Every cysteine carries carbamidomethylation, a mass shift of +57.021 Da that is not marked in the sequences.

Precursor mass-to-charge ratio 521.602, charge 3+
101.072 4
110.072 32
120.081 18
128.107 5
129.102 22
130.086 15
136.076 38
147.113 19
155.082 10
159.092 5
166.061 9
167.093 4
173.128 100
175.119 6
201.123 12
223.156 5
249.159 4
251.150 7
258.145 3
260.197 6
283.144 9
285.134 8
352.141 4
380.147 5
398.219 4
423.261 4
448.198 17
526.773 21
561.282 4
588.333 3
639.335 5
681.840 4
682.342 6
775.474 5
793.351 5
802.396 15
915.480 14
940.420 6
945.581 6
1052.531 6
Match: SLYFHLYSEYIK (prob. 99%)
Chemical formula: C77H107N15O20
Share of listed intensity explained: 81%
Taxon: Mus musculus
Precursor neutral mass: 1561.784 Da
Annotated peaks:
173.128 → a2
136.076 → immonium Y
110.072 → immonium H
129.102 → y1-H2O
526.773 → y8^2+
147.113 → y1
120.081 → immonium F
448.198 → internal YFH
802.396 → y6
130.086 → y1-NH3
915.480 → y7
201.123 → b2
285.134 → internal FH
251.150 → internal HL
260.197 → y2
1052.531 → y8
682.342 → y10^2+ M+1
380.147 → internal YSE
223.156 → internal HL-CO
639.335 → y5
398.219 → internal FHL
681.840 → y10^2+
561.282 → internal LYFH
423.261 → y3

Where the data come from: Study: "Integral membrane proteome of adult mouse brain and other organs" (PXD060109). The sample material stems from Mus musculus. The sample: genotype: wild type; material: kidney; extract: integral membrane fraction (carbonate-extracted); time: adult. Protease for the digest: trypsin.